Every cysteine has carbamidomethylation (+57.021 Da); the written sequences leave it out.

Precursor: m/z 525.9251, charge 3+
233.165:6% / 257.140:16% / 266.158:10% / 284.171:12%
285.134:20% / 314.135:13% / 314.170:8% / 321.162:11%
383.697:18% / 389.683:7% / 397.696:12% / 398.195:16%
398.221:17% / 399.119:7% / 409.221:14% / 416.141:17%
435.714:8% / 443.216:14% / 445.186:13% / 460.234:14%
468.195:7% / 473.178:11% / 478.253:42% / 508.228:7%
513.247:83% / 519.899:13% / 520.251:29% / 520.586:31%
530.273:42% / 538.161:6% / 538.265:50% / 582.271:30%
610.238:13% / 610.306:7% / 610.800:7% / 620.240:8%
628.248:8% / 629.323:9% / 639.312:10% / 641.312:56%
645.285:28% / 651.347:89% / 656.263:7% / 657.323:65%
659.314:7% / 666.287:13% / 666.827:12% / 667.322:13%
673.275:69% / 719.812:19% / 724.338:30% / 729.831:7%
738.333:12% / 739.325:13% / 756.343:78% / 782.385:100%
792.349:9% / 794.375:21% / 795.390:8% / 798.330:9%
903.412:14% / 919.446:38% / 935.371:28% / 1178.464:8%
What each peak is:
mz,ion
409.221,y3
538.265,y4
651.347,y5
782.385,y6
919.446,y7
460.234,y7^2+
666.827,y11^2+
724.338,y12^2+
657.323,b6
794.375,b7
397.696,b7^2+
321.162,y2-NH3
639.312,b6-H2O
610.800,b11-H2O^2+
520.251,precursor-NH3^3+
314.170,IEA internal
416.141,DNGE internal
520.586,precursor-NH3^3+ iso1
667.322,y11^2+ iso1
Ranked matches:
#1 KDNGELHMIEAYR, firm
Chemical formula: C67H106N20O22S; Error: +1.5 ppm; Explained intensity: 40%; Bonds covered: 7 of 12; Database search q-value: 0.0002; Observed mass: 1574.753 Da; Stretches of unproven order: N3-L6, A11-R13

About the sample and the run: The analysed material came from Adineta vaga. Sample conditions: material: whole animal soluble protein extract. The protease here was trypsin. The instrument used was timsTOF Pro.